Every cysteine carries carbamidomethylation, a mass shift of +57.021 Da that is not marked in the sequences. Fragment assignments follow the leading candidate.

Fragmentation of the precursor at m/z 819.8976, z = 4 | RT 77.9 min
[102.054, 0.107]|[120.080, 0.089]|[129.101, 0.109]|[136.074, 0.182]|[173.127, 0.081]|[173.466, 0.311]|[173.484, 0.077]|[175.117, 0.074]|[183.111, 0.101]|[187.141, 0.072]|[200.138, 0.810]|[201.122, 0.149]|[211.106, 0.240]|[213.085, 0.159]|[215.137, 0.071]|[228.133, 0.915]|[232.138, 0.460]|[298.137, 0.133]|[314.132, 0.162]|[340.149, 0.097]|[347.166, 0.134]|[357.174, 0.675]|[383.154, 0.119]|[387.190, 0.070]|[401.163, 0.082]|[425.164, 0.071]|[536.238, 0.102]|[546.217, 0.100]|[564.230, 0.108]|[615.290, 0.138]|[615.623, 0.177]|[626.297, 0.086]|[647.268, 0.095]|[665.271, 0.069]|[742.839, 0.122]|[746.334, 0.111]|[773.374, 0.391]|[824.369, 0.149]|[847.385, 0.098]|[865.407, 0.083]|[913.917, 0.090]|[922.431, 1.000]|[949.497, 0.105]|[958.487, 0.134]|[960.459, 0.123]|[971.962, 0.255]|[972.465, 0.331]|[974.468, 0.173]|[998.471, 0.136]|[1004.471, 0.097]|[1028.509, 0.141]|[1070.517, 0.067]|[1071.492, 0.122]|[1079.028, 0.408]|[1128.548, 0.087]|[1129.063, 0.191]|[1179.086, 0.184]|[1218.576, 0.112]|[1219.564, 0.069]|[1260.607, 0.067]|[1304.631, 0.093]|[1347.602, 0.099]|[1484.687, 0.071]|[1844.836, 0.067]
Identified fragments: 175.117 y1 +R | 232.138 y2 +G | 347.166 y3 +N(deam) | 773.374 y7 | 387.190 y7²⁺ | 958.487 y9 +GK | 1218.576 y11 +ME | 1347.602 y12 +E | 742.839 y13²⁺ +H | 824.369 y14²⁺ +Y | 922.431 y16²⁺ +PV | 615.290 y16³⁺ | 971.962 y17²⁺ +V | 1028.509 y18²⁺ +L | 1079.028 y19²⁺ +T | 1179.086 y21²⁺ +TV | 1260.607 y22²⁺ +Y | 228.133 b2 +NL | 357.174 b3 +E | 546.217 y5-NH3 | 913.917 y16-NH3²⁺ | 211.106 b2-NH3 | 340.149 b3-NH3 | 200.138 a2 | 173.127 int TV-CO | 183.111 int TV-H2O | 187.141 int TL-CO | 201.122 int TV | 213.085 int PD | 215.137 int TL | 314.132 int PDT | 401.163 int PDTS | 564.230 int PDTSY | 665.271 int PDTSYT | 102.054 immonium E | 136.074 immonium Y | 615.623 y16³⁺ 13C | 972.465 y17²⁺ 13C
Ranked matches:
1. NLEPDTSYTVTLVPVYHEMEGKPLSEN(deam)GR, 0.99
Intensity explained: 75%; Cleavages seen: 17 of 28; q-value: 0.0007; Measured neutral mass: 3275.561 Da

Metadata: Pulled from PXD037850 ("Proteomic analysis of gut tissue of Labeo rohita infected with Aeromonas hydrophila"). Sample organism: Labeo rohita. Sample conditions: material: intestine tissue; treatment: vehicle (PBS injection); time: 48 hours post infection. Proteolysis was carried out with trypsin. Instrument = Orbitrap Fusion; fragmentation = HCD.